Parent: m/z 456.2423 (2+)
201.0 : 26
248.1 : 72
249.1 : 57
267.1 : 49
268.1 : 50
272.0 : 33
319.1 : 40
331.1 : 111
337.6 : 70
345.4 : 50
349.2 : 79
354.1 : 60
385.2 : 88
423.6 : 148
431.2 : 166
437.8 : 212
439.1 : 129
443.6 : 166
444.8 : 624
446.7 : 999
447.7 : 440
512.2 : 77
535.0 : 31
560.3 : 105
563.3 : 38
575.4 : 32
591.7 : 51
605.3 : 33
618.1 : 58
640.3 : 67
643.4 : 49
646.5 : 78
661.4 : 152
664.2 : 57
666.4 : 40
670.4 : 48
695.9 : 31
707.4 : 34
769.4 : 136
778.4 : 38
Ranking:
  AAEQYTPK[+4.0251], 99%
Calculated mass: 910.4698 Da
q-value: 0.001
Source protein: Fatty acid synthase (FASN, P49327)
Neutral mass: 910.470 Da
Residues whose order the peaks leave open: P7-K8
Assigned peaks:
201.0 : 26 unknown
248.1 : 72 y2
249.1 : 57 unknown
267.1 : 49 unknown
268.1 : 50 unknown
272.0 : 33 b3
319.1 : 40 unknown
331.1 : 111 y3-H2O
337.6 : 70 unknown
345.4 : 50 unknown
349.2 : 79 y3
354.1 : 60 unknown
385.2 : 88 y6 2+
423.6 : 148 unknown
431.2 : 166 unknown
437.8 : 212 unknown
439.1 : 129 unknown
443.6 : 166 unknown
444.8 : 624 unknown
446.7 : 999 unknown
447.7 : 440 unknown
512.2 : 77 y4
535.0 : 31 unknown
560.3 : 105 unknown
563.3 : 38 b5
575.4 : 32 unknown
591.7 : 51 unknown
605.3 : 33 unknown
618.1 : 58 unknown
640.3 : 67 y5
643.4 : 49 unknown
646.5 : 78 unknown
661.4 : 152 unknown
664.2 : 57 b6
666.4 : 40 unknown
670.4 : 48 unknown
695.9 : 31 unknown
707.4 : 34 unknown
769.4 : 136 y6
778.4 : 38 unknown

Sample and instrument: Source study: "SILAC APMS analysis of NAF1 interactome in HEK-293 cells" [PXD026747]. Species sampled: Homo sapiens. Recorded for this sample: strain: Flp-In T-REx 293; material: cells; time: 3 h induction. Digestion was done with trypsin. MS used: LTQ Orbitrap Elite. MS2 resolution: low (0.5 m/z tolerance).